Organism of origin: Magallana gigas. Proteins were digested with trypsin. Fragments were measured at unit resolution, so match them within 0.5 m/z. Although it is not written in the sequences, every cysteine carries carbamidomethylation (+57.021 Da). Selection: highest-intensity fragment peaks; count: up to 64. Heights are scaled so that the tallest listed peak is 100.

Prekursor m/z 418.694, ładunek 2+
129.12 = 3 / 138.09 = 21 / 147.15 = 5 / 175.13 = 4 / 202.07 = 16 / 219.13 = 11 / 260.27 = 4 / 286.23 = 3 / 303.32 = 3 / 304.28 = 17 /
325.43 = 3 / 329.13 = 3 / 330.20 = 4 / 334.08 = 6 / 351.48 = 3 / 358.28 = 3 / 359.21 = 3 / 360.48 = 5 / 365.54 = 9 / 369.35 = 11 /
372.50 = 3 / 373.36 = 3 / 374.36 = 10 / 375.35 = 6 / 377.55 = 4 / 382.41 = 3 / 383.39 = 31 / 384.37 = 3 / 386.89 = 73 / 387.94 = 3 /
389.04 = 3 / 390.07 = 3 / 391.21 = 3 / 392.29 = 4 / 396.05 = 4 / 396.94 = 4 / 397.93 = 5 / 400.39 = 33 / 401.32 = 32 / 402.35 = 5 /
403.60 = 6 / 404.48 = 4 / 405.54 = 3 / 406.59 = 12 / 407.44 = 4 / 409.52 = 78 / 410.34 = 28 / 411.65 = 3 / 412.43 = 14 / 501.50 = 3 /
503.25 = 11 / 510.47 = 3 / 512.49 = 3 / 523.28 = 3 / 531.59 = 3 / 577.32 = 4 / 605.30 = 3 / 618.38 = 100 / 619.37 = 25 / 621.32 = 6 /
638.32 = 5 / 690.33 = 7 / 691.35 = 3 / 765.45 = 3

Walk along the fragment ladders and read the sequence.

The precursor at m/z 418.694, charge 2+, has a neutral mass of 835.373 Da.

y series, C-terminal residue first, counted from water plus a proton (19.018):
y1 147.15: +128.13 = K/Q
y2 260.27: +113.12 = L/I
y3 374.36: +114.09 = N
y4 503.25: +128.89 = E
y5 618.38: +115.13 = D
y6 765.45: +147.07 = tentatively F, or M(+15.99)
Interval from the last y ion to the full peptide (MH+): 70.93 = A

Here is the b series, read from the N-terminus and starting from a proton (1.007):
b2 219.13: +218.12 = a mass that would fit A + F, or A + M(+15.99), or M + S
b3 334.08: +114.95 = D
b5 577.32: +243.24 = a mass that would fit D + K/Q, or E + N, or G + W, or R + S
b6 690.33: +113.01 = L/I
From the last b ion to the whole peptide (MH+, less water): 128.04 = K/Q

What the steps support is A{147.07}DENL(K/Q); they leave the rest open. Any L could be I.

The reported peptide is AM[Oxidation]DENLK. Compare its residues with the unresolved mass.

- M[Oxidation]: calculated 147.035, observed 147.07
Its calculated mass is 835.375 Da, and the precursor gives 835.373.

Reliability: near certain, 99%
Peak assignments:
  129.12 y1-H2O
  147.15 y1
  202.07 b2-NH3
  219.13 b2
  260.27 y2
  334.08 b3
  374.36 y3
  383.39 y6^2
  409.52 precursor-H2O^2
  503.25 y4
  577.32 b5
  618.38 y5
  619.37 y5 iso1
  690.33 b6
  691.35 b6 iso1
  765.45 y6